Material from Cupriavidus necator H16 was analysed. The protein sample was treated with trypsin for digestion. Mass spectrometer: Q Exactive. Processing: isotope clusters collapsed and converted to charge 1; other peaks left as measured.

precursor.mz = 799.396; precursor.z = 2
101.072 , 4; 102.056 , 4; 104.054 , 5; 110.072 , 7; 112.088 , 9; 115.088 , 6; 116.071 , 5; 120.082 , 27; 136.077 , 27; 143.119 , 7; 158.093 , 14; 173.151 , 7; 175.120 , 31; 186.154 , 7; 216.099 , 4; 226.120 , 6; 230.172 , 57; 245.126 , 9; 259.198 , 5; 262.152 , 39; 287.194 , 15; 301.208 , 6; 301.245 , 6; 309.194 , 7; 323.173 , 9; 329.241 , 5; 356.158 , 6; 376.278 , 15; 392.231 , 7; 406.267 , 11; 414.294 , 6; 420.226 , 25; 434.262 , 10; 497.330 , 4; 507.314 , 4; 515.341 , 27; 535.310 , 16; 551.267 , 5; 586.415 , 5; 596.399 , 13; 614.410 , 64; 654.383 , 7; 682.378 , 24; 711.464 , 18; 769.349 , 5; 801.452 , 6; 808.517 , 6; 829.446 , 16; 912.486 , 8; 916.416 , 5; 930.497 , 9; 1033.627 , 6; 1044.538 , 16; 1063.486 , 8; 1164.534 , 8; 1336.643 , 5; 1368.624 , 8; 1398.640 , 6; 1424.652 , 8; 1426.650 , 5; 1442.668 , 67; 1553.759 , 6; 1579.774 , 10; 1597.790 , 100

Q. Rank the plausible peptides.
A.
1) [TMT6plex]-GFTFFTNYESR, 99%

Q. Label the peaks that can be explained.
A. 102.056 -> immonium E; 112.088 -> immonium R-NH3; 120.082 -> immonium F; 136.077 -> immonium Y; 158.093 -> y(1)-NH3; 175.120 -> y(1); 230.172 -> cleaved tag; 245.126 -> y(2)-NH3; 259.198 -> a(1); 262.152 -> y(2); 287.194 -> b(1); 406.267 -> a(2); 434.262 -> b(2); 507.314 -> a(3); 535.310 -> b(3); 654.383 -> a(4); 682.378 -> b(4); 769.349 -> y(6); 801.452 -> a(5); 829.446 -> b(5); 912.486 -> b(6)-H2O; 916.416 -> y(7); 930.497 -> b(6); 1044.538 -> b(7); 1063.486 -> y(8); 1164.534 -> y(9); 1336.643 -> b(9); 1597.790 -> prec

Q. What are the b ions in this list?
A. b1, b2, b3, b4, b5, b6, b7 and b9.

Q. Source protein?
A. Pyridoxine/pyridoxamine 5'-phosphate oxidase (pdxH, Q0K7Z0), residues 72 to 82.

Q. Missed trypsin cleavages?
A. None present.

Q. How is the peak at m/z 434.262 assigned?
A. What appears at m/z 434.262 is b(2), namely the first 2 residues (GF), charge 1+.